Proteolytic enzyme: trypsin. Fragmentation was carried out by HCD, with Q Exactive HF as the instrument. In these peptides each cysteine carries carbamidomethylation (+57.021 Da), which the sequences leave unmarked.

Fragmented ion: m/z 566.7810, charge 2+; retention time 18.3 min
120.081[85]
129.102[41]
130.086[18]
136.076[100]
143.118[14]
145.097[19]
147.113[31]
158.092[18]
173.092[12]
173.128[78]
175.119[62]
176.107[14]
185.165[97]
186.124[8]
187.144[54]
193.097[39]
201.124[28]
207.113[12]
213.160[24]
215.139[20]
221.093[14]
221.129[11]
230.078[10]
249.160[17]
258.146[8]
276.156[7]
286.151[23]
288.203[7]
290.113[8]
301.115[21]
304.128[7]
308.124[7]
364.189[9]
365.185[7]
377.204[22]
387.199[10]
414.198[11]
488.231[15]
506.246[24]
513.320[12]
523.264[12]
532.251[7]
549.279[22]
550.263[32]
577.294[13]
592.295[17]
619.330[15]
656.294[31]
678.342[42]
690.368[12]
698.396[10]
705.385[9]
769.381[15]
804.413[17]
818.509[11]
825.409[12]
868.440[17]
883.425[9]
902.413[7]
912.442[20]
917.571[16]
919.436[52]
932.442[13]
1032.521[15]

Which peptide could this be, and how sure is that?
SIYLSSTM[+15.9949]SK (confidence 99%)

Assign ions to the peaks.
129.102 = y1-18 | 130.086 = y1-17 | 136.076 = imm Y | 147.113 = y1 | 173.128 = a2 | 201.124 = b2 | 364.189 = b3 | 523.264 = y9^2 | 592.295 = y6-64 | 656.294 = y6 | 769.381 = y7 | 868.440 = y8-64 | 932.442 = y8

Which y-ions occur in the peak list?
y1, y6, y7, y8 and y9.

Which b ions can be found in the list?
b2 and b3.

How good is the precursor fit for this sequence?
The theoretical m/z is 566.7814, which gives an error of -0.6 ppm.

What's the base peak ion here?
The ion imm Y accounts for m/z 136.076: the immonium ion of tyrosine.